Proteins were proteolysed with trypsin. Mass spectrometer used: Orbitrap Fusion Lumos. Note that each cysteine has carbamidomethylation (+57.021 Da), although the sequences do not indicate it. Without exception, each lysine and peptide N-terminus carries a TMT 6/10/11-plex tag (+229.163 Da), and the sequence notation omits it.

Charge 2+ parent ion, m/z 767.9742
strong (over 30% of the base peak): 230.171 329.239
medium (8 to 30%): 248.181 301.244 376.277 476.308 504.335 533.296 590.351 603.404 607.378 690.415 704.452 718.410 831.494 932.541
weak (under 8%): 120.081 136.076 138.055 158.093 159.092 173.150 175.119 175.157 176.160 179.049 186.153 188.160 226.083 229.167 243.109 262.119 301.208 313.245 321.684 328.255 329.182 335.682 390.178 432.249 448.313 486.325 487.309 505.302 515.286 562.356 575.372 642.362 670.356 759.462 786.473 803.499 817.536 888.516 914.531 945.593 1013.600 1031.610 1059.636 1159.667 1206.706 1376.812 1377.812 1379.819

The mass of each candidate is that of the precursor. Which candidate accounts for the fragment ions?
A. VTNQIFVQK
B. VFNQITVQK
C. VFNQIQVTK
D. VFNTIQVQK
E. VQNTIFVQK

VFNQITVQK, candidate B. The b and y ion matches total 8 for A, 16 for B, 12 for C, 12 for D and 8 for E.

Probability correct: 0.99
Assigned peaks:
mz,ion
376.277,y1 +K
504.335,y2 +Q
603.404,y3 +V
704.452,y4 +T
817.536,y5 +I
945.593,y6 +Q
1059.636,y7 +N
1206.706,y8 +F
329.239,b1 +V
476.308,b2 +F
590.351,b3 +N
718.410,b4 +Q
831.494,b5 +I
932.541,b6 +T
1031.610,b7 +V
1159.667,b8 +Q
486.325,y2-H2O
487.309,y2-NH3
914.531,b6-H2O
1013.600,b7-H2O
301.244,a1
448.313,a2
562.356,a3
690.415,a4
803.499,a5
759.462,parent-NH3++
243.109,int NQ
262.119,int FN
329.182,int TVQ
390.178,int FNQ
120.081,Imm-F
230.171,whole tag